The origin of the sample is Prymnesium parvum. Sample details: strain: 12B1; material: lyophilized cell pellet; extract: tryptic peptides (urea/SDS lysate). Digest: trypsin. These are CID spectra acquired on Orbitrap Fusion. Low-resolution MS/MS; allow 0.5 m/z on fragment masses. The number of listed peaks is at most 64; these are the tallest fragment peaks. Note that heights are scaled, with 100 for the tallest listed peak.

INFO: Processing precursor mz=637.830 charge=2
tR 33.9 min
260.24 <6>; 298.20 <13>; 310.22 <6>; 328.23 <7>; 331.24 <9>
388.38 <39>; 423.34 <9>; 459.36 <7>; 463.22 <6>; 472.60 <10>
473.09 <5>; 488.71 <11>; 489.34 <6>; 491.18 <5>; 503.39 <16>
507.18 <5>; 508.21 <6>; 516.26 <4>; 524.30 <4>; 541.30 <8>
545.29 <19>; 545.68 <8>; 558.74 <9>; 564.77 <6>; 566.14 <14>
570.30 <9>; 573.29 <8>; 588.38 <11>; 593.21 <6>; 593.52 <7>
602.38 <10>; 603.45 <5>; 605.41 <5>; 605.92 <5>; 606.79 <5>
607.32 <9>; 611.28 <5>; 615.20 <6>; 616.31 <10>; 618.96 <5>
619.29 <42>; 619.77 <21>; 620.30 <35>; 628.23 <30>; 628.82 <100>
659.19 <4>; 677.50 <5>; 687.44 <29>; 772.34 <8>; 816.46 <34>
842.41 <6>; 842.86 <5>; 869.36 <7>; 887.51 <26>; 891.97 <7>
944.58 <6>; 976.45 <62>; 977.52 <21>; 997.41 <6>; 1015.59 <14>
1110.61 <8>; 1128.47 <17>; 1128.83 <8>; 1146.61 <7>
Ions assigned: {"260.24": "y2", "388.38": "y4", "503.39": "y5", "687.44": "y7", "816.46": "y8", "558.74": "y11²⁺", "602.38": "y12²⁺", "459.36": "b5", "588.38": "b6", "772.34": "b8", "887.51": "b9", "1015.59": "b11", "570.30": "b6-H2O", "1110.61": "b12-H2O", "331.24": "b4 or y3", "628.82": "precursor-H2O²⁺"}
Likeliest peptide: ASGDKEALDGALK
Reliability: almost certain
Mods: none
Elemental formula: C53H91N15O21
Theoretical neutral mass: 1273.6514 Da
Share of listed intensity explained: 39%
Cleavages seen: 7 of 12
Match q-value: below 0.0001
Order taken from the database: G3-K5, A7-L8, G10-A11, L12-K13